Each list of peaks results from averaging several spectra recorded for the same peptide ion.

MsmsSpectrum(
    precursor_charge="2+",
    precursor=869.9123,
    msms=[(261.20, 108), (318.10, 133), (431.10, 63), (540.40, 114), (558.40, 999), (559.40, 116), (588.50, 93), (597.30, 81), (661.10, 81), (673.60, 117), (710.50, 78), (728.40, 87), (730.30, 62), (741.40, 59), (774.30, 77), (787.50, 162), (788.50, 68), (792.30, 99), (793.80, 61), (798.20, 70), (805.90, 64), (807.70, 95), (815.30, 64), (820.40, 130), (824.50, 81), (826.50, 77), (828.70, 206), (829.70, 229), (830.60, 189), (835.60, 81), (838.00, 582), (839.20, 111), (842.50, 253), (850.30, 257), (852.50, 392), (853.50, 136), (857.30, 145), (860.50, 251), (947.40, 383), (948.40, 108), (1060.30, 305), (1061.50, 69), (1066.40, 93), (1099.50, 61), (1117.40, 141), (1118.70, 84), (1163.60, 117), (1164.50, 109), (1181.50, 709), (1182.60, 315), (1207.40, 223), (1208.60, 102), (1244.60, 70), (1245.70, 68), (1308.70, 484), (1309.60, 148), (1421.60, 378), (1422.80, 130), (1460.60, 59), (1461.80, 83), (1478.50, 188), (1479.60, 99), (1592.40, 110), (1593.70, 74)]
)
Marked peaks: y2+ (261.20), y5+ (558.40), y7+ (787.50), y8+ (947.40), y9+ (1060.30), y10+ (1207.40), y11+ (1308.70), y12+ (1421.60), b3+ (318.10), b4+ (431.10), b7+ (792.30), b9+ (1066.40), b10+ (1181.50), b13+ (1478.50), y5-H2O+ (540.40), b6-H2O+ (661.10), b7-H2O+ (774.30), b10-H2O+ (1163.60), b13-H2O+ (1460.60), y5+ 13C (559.40), y7+ 13C (788.50), y8+ 13C (948.40), y9+ 13C (1061.50), b10+ 13C (1182.60), y10+ 13C (1208.60), y11+ 13C (1309.60), b13+ 13C (1479.60)
Peptide call: M[+15.9949]GILTM[+15.9949]LC[+57.0215]NDPSINK
Estimated probability: 99%
Other candidates: none found
Molecular formula: C71H123N19O25S3; Calculated monoisotopic mass: 1737.8100 Da; Organism: Schizosaccharomyces pombe; Residues the ladder does not order: M1-I3, P11-I13, N14-K15

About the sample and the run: Species of origin: Schizosaccharomyces pombe. For these spectra the fragmentation method was CID. Fragment m/z values are accurate only to about 0.5.